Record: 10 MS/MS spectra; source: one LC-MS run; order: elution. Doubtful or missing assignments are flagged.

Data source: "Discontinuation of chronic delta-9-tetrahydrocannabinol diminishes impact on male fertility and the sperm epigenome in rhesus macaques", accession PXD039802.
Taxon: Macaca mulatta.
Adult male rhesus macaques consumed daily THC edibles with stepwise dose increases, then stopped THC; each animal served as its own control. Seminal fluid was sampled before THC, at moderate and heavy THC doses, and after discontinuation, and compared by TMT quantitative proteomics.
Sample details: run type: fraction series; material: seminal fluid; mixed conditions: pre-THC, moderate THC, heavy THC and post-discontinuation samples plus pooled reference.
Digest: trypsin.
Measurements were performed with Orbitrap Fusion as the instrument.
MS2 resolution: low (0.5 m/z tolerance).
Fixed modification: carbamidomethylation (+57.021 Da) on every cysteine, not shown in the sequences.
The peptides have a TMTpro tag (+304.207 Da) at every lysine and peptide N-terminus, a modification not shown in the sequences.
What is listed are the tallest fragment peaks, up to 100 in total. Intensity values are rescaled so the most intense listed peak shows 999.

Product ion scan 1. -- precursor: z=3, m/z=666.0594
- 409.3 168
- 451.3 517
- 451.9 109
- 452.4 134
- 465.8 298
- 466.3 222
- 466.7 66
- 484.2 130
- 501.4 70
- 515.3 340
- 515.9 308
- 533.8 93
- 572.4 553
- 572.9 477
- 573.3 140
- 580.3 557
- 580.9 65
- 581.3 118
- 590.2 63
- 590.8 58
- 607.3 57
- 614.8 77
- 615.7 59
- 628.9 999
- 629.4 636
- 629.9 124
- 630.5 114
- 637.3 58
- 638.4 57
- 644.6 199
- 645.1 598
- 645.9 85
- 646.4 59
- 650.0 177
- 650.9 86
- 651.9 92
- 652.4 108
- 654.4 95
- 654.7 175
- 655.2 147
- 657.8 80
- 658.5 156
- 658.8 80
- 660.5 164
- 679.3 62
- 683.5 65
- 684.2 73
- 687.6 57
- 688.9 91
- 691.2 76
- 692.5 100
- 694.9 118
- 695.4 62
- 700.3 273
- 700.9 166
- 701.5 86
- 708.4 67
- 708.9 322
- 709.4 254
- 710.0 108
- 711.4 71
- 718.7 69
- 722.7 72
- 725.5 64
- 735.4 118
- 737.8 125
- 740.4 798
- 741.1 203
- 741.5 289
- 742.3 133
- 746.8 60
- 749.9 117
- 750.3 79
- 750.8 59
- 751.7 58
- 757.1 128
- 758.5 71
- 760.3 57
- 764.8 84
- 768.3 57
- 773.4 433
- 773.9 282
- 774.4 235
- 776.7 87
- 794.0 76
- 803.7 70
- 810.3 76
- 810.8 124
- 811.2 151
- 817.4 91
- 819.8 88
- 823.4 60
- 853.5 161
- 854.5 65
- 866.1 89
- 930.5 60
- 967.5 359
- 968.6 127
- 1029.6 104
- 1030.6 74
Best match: HLYVLVNLCEK
P(correct): 0.99
Other contenders: n/a
Chemical formula: C79[13C]14H152N18[15N]4O23S
Precursor mass error: +4.6 ppm
Backbone bonds with an ion: 7 of 10
Protein: Legumain (LGMN, G7MZ11)
Annotated peaks:
* 409.3 = b4²⁺
* 451.3 = y1
* 465.8 = b5²⁺
* 484.2 = y5²⁺
* 515.3 = b6²⁺
* 533.8 = y6²⁺
* 572.4 = b7²⁺
* 580.3 = y2
* 628.9 = b8²⁺
* 708.9 = b9²⁺
* 740.4 = y3
* 773.4 = b10²⁺
* 817.4 = b4
* 853.5 = y4
* 854.5 = y4 13C
* 930.5 = b5
* 967.5 = y5
* 968.6 = y5 13C
* 1029.6 = b6
* 1030.6 = b6 13C

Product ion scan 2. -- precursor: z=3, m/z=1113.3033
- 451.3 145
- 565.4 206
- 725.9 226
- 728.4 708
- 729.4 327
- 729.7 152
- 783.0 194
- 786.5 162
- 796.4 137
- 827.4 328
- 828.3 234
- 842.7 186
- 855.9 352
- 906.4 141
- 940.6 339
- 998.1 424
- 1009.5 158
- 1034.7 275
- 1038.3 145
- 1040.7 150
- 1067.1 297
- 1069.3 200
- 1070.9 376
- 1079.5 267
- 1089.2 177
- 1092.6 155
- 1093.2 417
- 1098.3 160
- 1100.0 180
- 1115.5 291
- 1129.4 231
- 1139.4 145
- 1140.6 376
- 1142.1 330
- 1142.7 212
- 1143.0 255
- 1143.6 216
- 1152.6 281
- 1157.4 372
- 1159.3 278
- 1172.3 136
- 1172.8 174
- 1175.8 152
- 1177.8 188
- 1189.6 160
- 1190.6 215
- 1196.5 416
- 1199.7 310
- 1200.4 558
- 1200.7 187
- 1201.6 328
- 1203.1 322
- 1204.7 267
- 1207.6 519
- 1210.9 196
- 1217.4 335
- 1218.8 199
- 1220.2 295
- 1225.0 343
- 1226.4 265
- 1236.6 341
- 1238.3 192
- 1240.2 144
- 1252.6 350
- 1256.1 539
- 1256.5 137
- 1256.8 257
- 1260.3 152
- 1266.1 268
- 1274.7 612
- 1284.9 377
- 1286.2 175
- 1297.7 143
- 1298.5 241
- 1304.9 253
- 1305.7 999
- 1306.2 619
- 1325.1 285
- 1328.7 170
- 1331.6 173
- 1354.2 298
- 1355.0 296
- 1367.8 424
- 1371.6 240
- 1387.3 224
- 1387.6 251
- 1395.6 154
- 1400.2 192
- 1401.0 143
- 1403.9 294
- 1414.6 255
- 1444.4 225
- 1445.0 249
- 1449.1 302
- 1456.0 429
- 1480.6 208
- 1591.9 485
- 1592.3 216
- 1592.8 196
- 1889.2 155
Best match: not identified

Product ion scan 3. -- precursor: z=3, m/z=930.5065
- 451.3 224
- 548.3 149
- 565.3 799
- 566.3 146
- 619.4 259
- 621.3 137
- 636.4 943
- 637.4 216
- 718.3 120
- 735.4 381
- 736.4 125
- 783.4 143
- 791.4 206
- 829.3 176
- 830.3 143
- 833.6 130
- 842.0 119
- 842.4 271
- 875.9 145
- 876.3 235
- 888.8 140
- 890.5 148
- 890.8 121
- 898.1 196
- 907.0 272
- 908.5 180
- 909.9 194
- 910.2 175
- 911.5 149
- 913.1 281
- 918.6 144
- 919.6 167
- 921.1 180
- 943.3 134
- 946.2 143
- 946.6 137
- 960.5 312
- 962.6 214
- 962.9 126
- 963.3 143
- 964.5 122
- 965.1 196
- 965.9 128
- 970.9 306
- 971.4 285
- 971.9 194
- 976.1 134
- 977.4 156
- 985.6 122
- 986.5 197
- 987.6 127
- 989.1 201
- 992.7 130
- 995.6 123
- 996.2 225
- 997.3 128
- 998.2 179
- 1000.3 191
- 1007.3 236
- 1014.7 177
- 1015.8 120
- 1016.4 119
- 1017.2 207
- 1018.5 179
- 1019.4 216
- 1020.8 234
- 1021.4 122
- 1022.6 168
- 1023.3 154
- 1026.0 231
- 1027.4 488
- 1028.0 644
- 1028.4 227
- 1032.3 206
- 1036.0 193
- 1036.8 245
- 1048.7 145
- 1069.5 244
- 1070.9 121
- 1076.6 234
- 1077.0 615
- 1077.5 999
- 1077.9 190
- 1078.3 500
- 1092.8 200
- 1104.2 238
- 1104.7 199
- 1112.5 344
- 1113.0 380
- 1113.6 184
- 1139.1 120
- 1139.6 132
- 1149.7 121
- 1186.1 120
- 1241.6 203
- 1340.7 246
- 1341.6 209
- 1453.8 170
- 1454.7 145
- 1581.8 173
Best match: TQGGSQTNYVLQTEELVANK with an M+1 precursor
P(correct): 0.80
Other contenders: other, 0.20
Annotated peaks:
* 451.3 = y1
* 548.3 = y2-NH3
* 565.3 = y2
* 566.3 = y2 13C
* 619.4 = y3-NH3
* 636.4 = y3
* 637.4 = y3 13C
* 718.3 = b5-NH3 or b11-H2O²⁺
* 735.4 = y4 or b5
* 791.4 = b12²⁺
* 842.0 = b13²⁺
* 913.1 = y13²⁺
* 970.9 = b15²⁺
* 1018.5 = b16-H2O²⁺ or y15-H2O²⁺
* 1027.4 = b16²⁺ or y15²⁺
* 1077.5 = b17²⁺
* 1113.0 = b18²⁺
* 1241.6 = b9
* 1340.7 = b10
* 1341.6 = b10 13C
* 1453.8 = b11
* 1454.7 = b11 13C
* 1581.8 = b12

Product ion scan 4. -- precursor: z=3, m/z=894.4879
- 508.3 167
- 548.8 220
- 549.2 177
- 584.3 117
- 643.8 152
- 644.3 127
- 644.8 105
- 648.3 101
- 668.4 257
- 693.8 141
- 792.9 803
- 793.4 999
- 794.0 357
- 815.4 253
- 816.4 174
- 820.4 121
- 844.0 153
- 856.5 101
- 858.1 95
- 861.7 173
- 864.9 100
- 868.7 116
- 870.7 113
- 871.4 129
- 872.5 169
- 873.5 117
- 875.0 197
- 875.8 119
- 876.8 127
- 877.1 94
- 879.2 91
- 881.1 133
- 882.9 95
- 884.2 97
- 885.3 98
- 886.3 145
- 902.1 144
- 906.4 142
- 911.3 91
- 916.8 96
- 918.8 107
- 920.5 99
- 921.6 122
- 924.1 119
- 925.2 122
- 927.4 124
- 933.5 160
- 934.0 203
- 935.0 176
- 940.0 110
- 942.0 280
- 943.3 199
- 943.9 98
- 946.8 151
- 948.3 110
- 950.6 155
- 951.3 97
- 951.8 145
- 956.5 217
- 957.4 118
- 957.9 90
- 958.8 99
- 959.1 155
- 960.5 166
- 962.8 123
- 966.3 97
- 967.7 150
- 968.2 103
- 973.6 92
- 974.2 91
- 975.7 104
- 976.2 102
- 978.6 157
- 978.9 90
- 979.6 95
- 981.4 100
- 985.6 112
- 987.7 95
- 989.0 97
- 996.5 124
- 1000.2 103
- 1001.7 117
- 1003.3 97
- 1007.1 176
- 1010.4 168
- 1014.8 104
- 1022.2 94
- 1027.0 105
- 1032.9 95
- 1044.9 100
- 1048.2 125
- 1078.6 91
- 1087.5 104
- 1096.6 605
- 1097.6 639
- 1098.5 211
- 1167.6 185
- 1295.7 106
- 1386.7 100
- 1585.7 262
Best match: FVYAGSN[Deamidated]SGVVQAPLAFCGK
P(correct): 0.90
Other contenders: n/a
Chemical formula: C110[13C]14H191N25[15N]4O34S
Precursor mass error: +8.9 ppm
Backbone bonds with an ion: 9 of 19
Protein: Semaphorin-4D (SEMA4D, G7NEM8)
Annotated peaks:
* 508.3 = y2
* 644.3 = b10²⁺
* 668.4 = y3
* 693.8 = b11²⁺
* 793.4 = b13²⁺
* 815.4 = y4
* 877.1 = y14²⁺
* 920.5 = y15²⁺
* 934.0 = b16²⁺
* 1078.6 = y7-H2O or b18-H2O²⁺
* 1087.5 = b18²⁺
* 1096.6 = y7
* 1167.6 = y8
* 1295.7 = y9
* 1386.7 = b11
* 1585.7 = b13

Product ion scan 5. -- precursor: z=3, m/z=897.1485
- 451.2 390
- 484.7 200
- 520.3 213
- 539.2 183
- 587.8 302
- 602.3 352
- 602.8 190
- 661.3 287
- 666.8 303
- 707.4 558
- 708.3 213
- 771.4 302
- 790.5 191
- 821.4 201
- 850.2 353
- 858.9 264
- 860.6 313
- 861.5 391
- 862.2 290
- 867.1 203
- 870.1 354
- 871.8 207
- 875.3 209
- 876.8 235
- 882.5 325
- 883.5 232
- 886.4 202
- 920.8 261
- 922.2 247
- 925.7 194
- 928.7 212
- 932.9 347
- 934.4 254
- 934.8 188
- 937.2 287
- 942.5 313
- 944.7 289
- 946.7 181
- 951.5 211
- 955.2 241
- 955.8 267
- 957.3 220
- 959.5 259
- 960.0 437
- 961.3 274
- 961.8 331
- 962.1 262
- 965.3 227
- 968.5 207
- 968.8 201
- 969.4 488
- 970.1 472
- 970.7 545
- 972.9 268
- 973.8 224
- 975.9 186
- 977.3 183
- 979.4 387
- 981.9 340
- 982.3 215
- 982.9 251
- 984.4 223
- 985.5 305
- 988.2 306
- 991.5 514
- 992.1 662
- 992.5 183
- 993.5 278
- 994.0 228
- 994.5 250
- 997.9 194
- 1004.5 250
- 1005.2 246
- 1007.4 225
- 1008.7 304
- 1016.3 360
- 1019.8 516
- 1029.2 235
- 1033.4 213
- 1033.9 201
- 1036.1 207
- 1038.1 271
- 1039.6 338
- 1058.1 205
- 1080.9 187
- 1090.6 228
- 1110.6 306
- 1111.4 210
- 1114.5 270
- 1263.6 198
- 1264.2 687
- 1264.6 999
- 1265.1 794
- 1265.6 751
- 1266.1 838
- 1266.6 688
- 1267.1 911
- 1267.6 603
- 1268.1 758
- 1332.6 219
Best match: GVMDNFAAFVEKCCK with an M+1 precursor
P(correct): 0.90
Other contenders: n/a
Chemical formula: C100[13C]21H193N23[15N]6O32S3
Backbone bonds with an ion: 9 of 14
Annotated peaks:
* 451.2 = y1
* 520.3 = b7²⁺
* 707.4 = b4
* 708.3 = b4 13C
* 771.4 = y3
* 821.4 = b5
* 934.4 = y10²⁺
* 960.0 = b12²⁺
* 968.5 = b6
* 991.5 = y11²⁺
* 1039.6 = b7 or b13²⁺
* 1110.6 = b8
* 1114.5 = y13²⁺
* 1332.6 = y5

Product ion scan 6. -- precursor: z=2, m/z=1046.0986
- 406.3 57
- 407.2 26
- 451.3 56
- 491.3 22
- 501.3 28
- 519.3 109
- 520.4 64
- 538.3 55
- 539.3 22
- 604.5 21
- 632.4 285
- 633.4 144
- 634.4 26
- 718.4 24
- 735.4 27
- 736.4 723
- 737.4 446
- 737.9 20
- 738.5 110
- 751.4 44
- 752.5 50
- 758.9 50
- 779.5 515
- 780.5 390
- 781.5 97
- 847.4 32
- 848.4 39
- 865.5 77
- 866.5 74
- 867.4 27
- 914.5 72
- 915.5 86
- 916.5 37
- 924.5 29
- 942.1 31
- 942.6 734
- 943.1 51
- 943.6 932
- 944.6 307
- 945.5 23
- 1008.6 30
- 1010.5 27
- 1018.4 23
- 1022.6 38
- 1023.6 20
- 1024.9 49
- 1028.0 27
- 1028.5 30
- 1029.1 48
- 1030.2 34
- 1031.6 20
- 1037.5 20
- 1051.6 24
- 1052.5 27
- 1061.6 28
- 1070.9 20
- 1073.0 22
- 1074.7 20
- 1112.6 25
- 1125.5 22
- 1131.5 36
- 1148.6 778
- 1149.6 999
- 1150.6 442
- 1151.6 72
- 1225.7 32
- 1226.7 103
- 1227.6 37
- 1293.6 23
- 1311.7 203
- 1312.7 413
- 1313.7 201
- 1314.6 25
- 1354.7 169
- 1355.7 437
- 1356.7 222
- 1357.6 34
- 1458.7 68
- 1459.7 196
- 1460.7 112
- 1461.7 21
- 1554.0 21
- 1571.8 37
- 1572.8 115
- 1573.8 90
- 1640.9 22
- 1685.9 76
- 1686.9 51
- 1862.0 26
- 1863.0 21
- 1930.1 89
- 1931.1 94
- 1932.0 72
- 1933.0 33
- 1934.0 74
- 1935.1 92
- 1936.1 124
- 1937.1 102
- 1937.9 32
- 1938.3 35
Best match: TILFYPWEPTSK with an M+1 precursor
P(correct): 0.99
Other contenders: n/a
Chemical formula: C89[13C]14H154N16[15N]4O25
Backbone bonds with an ion: 10 of 11
Annotated peaks:
* 406.3 = b1
* 451.3 = y1
* 491.3 = a2
* 501.3 = b2-H2O
* 519.3 = b2
* 538.3 = y2
* 539.3 = y2 13C
* 604.5 = a3
* 632.4 = b3
* 633.4 = b3 13C
* 718.4 = y4-H2O
* 736.4 = y4
* 737.4 = y4 13C
* 751.4 = a4
* 779.5 = b4
* 847.4 = y5-H2O
* 848.4 = y5-NH3
* 865.5 = y5
* 914.5 = a5
* 924.5 = b5-H2O
* 942.6 = b5
* 1051.6 = y6
* 1131.5 = y7-NH3
* 1148.6 = y7
* 1225.7 = b7
* 1311.7 = y8
* 1354.7 = b8
* 1458.7 = y9
* 1571.8 = y10

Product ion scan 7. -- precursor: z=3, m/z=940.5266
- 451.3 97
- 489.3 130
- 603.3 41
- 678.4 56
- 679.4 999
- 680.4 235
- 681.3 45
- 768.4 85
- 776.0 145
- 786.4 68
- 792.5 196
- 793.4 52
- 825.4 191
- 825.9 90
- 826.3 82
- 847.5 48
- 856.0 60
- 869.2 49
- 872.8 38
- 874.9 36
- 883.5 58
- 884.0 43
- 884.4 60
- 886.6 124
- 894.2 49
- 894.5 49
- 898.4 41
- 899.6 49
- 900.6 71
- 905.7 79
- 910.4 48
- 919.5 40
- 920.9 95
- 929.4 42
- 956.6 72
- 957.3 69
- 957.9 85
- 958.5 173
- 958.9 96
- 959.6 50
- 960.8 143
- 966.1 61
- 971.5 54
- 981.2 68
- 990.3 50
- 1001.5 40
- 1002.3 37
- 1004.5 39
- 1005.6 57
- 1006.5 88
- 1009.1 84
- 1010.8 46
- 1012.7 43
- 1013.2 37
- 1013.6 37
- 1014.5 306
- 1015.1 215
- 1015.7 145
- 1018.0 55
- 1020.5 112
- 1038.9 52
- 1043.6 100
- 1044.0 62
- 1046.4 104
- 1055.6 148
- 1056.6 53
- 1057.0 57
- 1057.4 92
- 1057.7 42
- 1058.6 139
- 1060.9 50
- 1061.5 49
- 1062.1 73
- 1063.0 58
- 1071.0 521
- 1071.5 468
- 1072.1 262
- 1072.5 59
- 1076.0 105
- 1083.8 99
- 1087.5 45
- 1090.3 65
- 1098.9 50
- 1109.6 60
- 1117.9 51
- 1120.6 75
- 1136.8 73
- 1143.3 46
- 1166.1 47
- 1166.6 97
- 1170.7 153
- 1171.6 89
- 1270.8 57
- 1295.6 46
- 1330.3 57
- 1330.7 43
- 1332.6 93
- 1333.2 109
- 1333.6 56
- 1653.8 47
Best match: AIPSIIGVN[Deamidated]NHECGFLLPMK
P(correct): 0.90
Other contenders: AIPSIIGVNN[Deamidated]HECGFLLPMK, 0.05
Chemical formula: C115[13C]14H209N27[15N]4O34S2
Precursor mass error: +7.4 ppm
Backbone bonds with an ion: 13 of 19
Protein: Carboxylic ester hydrolase (CES5A, F7AIM4)
Annotated peaks, taking the likeliest candidate:
* 451.3 = y1
* 489.3 = b2
* 679.4 = y3
* 680.4 = y3 13C
* 768.4 = y10²⁺ or b5-H2O
* 776.0 = b12²⁺
* 786.4 = b5
* 792.5 = y4
* 793.4 = y4 13C
* 825.4 = y11²⁺
* 856.0 = b13²⁺
* 884.4 = b14²⁺
* 899.6 = b6
* 956.6 = b7
* 958.5 = b15²⁺
* 960.8 = y14²⁺
* 1014.5 = b16²⁺
* 1055.6 = b8
* 1056.6 = b8 13C
* 1071.0 = b17²⁺
* 1109.6 = y7
* 1166.6 = y18²⁺
* 1170.7 = b9
* 1171.6 = b9 13C

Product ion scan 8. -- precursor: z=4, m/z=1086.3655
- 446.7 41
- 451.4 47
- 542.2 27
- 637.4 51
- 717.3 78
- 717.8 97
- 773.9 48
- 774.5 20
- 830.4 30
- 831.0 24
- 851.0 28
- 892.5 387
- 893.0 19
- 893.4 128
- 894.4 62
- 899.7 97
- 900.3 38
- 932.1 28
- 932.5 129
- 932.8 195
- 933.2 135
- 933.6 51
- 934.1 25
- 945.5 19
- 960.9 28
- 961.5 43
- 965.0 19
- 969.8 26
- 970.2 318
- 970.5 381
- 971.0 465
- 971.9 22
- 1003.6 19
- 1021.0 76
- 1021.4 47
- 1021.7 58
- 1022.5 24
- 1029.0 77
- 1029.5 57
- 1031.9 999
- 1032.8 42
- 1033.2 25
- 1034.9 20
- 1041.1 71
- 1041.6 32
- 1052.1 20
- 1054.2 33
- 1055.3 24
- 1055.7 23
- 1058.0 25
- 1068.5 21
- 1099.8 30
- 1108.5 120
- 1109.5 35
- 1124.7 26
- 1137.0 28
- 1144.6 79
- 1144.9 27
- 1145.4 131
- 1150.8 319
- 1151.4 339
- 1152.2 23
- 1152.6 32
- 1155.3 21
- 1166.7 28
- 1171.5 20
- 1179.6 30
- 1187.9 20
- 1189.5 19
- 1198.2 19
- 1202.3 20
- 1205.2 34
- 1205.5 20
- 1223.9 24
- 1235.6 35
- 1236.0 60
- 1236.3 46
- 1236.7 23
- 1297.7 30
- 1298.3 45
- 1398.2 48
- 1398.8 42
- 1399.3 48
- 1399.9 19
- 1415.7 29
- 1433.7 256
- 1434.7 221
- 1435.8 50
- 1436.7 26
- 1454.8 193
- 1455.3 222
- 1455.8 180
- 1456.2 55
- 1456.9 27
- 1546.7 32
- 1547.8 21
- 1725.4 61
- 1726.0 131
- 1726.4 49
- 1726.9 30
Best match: KKDVYLPSSIFQDDFVIPDISEPGTWK with an M+1 precursor
P(correct): 0.95
Other contenders: n/a
Chemical formula: C178[13C]28H318N36[15N]8O56
Backbone bonds with an ion: 8 of 26
Annotated peaks:
* 451.4 = y1
* 637.4 = y2
* 717.8 = y10²⁺
* 892.5 = y5
* 899.7 = b15³⁺
* 932.8 = b16³⁺
* 970.5 = b17³⁺
* 1021.4 = y6
* 1108.5 = y7
* 1109.5 = y7 13C
* 1150.8 = b22³⁺
* 1433.7 = y10
* 1434.7 = y10 13C
* 1455.3 = b17²⁺
* 1546.7 = y11
* 1547.8 = y11 13C
* 1725.4 = b22²⁺

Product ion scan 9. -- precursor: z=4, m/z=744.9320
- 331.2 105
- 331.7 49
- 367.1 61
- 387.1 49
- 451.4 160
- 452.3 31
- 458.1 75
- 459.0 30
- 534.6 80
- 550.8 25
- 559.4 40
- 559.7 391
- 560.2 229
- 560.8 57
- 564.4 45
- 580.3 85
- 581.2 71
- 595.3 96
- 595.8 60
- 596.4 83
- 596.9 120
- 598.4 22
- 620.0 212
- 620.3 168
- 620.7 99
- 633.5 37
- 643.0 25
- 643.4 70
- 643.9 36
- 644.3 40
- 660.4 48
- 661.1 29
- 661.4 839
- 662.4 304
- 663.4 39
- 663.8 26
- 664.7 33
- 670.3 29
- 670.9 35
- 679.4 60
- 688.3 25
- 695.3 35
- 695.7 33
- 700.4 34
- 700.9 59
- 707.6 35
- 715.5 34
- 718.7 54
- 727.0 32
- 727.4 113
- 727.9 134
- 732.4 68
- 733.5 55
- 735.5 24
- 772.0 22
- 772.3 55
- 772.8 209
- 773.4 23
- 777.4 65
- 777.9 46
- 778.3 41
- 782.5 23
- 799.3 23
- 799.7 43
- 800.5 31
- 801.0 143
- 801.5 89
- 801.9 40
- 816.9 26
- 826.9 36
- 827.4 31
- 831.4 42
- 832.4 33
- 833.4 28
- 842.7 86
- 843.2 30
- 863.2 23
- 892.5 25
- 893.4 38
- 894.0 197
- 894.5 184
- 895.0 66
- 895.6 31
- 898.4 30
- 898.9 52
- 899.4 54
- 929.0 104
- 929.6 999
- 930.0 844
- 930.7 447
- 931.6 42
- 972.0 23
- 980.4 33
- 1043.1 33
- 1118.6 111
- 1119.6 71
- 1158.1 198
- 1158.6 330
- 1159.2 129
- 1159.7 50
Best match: KEDLVFIFWAPECAPLK with an M+1 precursor
P(correct): 0.99
Other contenders: n/a
Chemical formula: C123[13C]21H222N24[15N]6O34S
Backbone bonds with an ion: 8 of 16
Annotated peaks:
* 331.2 = y3²⁺
* 451.4 = y1
* 452.3 = y1 13C
* 559.7 = y7²⁺
* 564.4 = y2
* 595.3 = y8²⁺
* 661.4 = y3
* 662.4 = y3 13C
* 727.9 = b7²⁺
* 732.4 = y4
* 801.0 = b8²⁺
* 894.0 = b9²⁺
* 929.6 = b10²⁺
* 1118.6 = y7
* 1119.6 = y7 13C
* 1158.6 = b14²⁺

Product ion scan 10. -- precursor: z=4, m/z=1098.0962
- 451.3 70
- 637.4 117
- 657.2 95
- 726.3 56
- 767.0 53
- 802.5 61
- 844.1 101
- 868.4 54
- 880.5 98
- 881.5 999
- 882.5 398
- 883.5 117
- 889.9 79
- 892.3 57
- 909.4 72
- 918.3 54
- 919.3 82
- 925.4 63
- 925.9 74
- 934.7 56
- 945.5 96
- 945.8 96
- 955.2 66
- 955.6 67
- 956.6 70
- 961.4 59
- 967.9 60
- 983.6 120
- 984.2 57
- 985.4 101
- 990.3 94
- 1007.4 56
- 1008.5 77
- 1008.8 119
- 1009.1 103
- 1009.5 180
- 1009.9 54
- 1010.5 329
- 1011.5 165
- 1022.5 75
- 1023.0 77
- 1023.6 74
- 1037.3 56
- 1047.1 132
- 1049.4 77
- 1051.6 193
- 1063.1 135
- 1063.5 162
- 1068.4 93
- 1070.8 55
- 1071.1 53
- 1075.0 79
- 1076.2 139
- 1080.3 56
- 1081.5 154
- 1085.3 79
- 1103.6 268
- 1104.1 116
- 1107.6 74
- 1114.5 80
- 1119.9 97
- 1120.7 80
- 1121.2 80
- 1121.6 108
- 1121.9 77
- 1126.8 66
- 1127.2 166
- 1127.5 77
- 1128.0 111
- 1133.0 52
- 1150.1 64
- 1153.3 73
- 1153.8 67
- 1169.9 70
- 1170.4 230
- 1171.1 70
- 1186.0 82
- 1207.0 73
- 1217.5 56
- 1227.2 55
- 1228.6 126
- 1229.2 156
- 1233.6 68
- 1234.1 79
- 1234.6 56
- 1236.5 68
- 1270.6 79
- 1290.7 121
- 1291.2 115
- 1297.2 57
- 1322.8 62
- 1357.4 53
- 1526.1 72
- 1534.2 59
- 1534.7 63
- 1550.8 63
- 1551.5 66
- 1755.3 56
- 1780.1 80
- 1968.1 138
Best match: SYQLLVVENTVEVAQFINNNPEFLQLAEPFWK with an M+1 precursor
P(correct): 0.35
Other contenders: SYQLLVVENTVEVAQFINN[Deamidated]NPEFLQLAEPFWK, 0.20; SYQLLVVENTVEVAQFIN[Deamidated]NNPEFLQLAEPFWK, 0.15; SYQLLVVENTVEVAQFINNN[Deamidated]PEFLQLAEPFWK, 0.15; other, 0.15
Annotated peaks, taking the likeliest candidate:
* 451.3 = y1
* 637.4 = y2
* 881.5 = y4
* 882.5 = y4 13C
* 1008.5 = b6
* 1010.5 = y5
* 1011.5 = y5 13C
* 1063.1 = b16²⁺
* 1076.2 = y15²⁺
* 1081.5 = y6
* 1107.6 = b7
* 1119.9 = b17²⁺
* 1290.7 = b20²⁺
* 1322.8 = y8
* 1550.8 = b11